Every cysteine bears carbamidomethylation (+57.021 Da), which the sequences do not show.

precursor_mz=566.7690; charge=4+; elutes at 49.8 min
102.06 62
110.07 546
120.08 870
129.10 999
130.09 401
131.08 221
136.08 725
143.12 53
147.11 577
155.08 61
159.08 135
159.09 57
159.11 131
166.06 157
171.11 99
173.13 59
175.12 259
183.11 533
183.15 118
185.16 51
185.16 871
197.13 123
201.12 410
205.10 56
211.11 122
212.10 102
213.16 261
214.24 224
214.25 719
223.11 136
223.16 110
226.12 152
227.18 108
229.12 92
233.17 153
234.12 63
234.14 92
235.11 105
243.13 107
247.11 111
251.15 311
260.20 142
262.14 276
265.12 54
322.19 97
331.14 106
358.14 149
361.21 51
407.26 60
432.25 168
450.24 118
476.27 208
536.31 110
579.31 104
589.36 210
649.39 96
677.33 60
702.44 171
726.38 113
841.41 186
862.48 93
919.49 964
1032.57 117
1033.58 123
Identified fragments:
- 102.06: a1
- 120.08: imm F
- 129.10: y1-H2O
- 130.09: y1-NH3
- 136.08: imm Y
- 147.11: y1
- 201.12: a2
- 211.11: b2-H2O
- 229.12: b2
- 262.14: y2
- 358.14: b3-H2O
- 361.21: y3
- 432.25: y4
- 579.31: y5
- 726.38: y6
- 841.41: y7
ID: EVM(ox)QDYRDELKDFFAVDK
ID confidence: high, 90%
Other contenders: none
Mods: oxidation on M3; Calculated mass: 2263.0467 Da; Mass error: +0.1 ppm; Share of listed intensity explained: 37%; Bonds covered: 8 of 17; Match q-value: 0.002; Protein: Condensin-2 complex subunit D3 (NCAPD3, P42695); Species: Homo sapiens; Precursor neutral mass: 2263.047 Da; Order not fixed by the main ion series: E1-V2, M3-K11

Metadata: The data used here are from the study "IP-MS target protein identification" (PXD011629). Experimental condition: material: SDS-PAGE gel band of immunoprecipitate; treatment: immunoprecipitation with monoclonal antibody; extract: antibody pull-down, in-gel digest. Enzyme: trypsin. Method used for fragmentation: HCD.